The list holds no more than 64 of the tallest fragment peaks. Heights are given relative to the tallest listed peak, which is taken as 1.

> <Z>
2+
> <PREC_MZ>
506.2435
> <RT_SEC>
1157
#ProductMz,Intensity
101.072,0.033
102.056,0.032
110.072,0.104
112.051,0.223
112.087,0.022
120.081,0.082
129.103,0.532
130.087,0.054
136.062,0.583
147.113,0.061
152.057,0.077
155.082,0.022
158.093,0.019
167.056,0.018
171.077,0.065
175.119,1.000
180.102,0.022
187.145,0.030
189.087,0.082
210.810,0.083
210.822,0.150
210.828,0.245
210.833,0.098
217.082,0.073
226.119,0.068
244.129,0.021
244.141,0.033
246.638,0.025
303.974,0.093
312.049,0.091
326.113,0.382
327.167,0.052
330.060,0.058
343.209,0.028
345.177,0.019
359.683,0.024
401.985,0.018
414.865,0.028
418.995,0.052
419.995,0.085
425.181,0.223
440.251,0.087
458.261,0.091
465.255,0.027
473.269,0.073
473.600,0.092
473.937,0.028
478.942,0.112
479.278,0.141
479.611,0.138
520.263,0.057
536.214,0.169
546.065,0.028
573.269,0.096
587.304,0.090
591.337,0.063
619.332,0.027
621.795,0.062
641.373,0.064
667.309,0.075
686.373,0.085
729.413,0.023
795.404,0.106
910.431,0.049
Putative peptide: TDKLEVC[Trioxidation]R (confidence 90%)
PTMs: trioxidation on C7; Precursor error: +2.2 ppm; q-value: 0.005; Protein's organism: Mus musculus; Order not fixed by the main ion series: none
Annotated peaks:
E immonium: 102.056
R-NH3 immonium: 112.087
y1-NH3: 158.093
y1: 175.119
a2: 189.087
b2: 217.082
y2: 326.113
b3-H2O: 327.167
b3: 345.177
y3: 425.181
b4-H2O: 440.251
b4: 458.261
y4-H2O: 536.214
b5: 587.304
y5: 667.309
b6: 686.373
y6: 795.404
y7: 910.431

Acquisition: Source species: Mus musculus. Recorded for this sample: material: brain hemisphere dissociated cells; genotype: wild type (R6/2 littermate); treatment: UV cross-linked (254 nm); extract: oligo(dT) pull-down of RNA-bound peptides; method: Q Exactive HF, C18 nanoLC, DDA. Protein cleavage by trypsin. Spectra were acquired by HCD fragmentation.